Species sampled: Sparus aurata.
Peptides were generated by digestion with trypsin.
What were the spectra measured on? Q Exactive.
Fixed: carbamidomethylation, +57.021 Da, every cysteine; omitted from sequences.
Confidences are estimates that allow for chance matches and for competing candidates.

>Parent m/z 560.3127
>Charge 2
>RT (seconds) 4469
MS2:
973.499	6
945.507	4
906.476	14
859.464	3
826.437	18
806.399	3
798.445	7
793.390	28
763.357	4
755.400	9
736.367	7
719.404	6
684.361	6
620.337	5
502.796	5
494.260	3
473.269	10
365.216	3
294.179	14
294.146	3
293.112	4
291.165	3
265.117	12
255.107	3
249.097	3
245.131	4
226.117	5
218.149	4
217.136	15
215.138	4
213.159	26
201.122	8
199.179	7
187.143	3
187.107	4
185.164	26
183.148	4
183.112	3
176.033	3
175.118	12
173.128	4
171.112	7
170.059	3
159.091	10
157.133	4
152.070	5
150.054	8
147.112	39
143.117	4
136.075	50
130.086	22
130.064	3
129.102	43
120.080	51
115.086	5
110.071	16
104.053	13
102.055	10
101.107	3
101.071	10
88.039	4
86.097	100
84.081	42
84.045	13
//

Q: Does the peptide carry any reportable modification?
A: The answer is no.

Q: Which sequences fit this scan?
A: {"DRLEGLAAFK": "99%"}

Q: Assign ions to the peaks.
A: 84.045 -> imm(E-H2O); 84.081 -> imm(K-NH3); 86.097 -> imm(L/I); 88.039 -> a1+; 101.107 -> imm(K); 102.055 -> imm(E); 120.080 -> imm(F); 129.102 -> y1-H2O+; 130.086 -> y1-NH3+; 147.112 -> y1+; 255.107 -> b2-NH3+; 294.179 -> y2+; 365.216 -> y3+; 502.796 -> y9++; 684.361 -> b6+; 755.400 -> b7+; 798.445 -> a8+; 826.437 -> b8+; 945.507 -> a9+; 973.499 -> b9+

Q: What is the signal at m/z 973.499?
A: For m/z 973.499, the assignment is b9+: the first 9 residues (DRLEGLAAF), charge 1+.

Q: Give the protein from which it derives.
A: AU RNA binding protein/enoyl-CoA hydratase (AUH, A0A671Y2S1), residues 310 to 319.